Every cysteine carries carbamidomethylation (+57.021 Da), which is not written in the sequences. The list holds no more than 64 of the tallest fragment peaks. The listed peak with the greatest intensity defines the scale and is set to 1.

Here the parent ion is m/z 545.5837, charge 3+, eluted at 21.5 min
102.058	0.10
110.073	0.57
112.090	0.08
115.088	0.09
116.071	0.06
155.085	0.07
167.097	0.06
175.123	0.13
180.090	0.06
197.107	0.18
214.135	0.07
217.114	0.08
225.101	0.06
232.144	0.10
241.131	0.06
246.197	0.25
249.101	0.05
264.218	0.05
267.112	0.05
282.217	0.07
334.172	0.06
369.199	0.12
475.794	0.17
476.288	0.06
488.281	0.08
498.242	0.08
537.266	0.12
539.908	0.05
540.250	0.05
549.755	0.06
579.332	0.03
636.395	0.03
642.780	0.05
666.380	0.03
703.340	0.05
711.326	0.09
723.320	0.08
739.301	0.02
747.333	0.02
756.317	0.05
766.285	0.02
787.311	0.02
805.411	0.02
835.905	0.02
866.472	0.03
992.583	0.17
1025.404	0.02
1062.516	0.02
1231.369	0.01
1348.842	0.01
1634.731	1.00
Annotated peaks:
- 232.144: y2+
- 369.199: y3+
- 498.242: y4+
- 756.317: y6+
- 549.755: y9++
- 642.780: y11++
- 723.320: b7+
- 739.301: y6-NH3+
- 197.107: b2-NH3+
- 539.908: precursor-NH3+++
- 1634.731: precursor+
- 110.073: H immonium
Best match: GRHGEGEREEEHGR (0.99)
PTMs: none | Mass error: -0.8 ppm | Backbone bonds with an ion: 7 of 13 | Observed mass: 1633.729 Da | Order not shown by the fragments: G1-H3, G4-E5, G6-E7, G13-R14

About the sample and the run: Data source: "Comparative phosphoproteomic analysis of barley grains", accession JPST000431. The sample: organism: Hordeum vulgare; material: seed embryo; extract: phosphopeptide enrichment (HAMMOC). Enzyme used for proteolysis: trypsin. Instrument | TripleTOF 5600.